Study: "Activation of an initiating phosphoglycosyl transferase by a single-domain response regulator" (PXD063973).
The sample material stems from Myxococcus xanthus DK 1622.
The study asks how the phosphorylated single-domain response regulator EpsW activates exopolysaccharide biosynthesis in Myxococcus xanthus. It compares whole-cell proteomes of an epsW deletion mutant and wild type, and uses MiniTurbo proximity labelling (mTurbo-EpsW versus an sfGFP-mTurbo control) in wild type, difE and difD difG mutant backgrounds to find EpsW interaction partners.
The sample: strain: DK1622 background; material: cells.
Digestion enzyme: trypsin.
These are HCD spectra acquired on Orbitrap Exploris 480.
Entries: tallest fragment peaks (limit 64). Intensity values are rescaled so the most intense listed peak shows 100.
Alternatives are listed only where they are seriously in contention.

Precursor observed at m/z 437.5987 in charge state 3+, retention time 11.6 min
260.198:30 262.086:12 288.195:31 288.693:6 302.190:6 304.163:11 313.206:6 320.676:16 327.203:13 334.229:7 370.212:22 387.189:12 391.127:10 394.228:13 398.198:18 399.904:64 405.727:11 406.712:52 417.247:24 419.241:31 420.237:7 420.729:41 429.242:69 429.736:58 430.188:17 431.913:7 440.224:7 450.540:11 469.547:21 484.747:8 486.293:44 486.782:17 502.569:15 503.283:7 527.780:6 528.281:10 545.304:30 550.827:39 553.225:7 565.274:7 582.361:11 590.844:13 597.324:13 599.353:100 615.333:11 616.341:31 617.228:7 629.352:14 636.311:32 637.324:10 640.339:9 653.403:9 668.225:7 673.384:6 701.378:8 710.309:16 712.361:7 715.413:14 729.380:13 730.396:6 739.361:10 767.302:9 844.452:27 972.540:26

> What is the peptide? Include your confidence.
LPKKEVAQLER
Confidence: 0.99

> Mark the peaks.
{"304.163": "y2+", "399.904": "y10+++", "417.247": "y3+", "486.782": "y8++", "528.281": "y4-NH3+", "545.304": "y4+", "550.827": "y9++", "582.361": "int(PKKEV)", "590.844": "y10-NH3++", "599.353": "y10++", "616.341": "y5+", "653.403": "int(PKKEVA)", "715.413": "y6+", "844.452": "y7+", "972.540": "y8+"}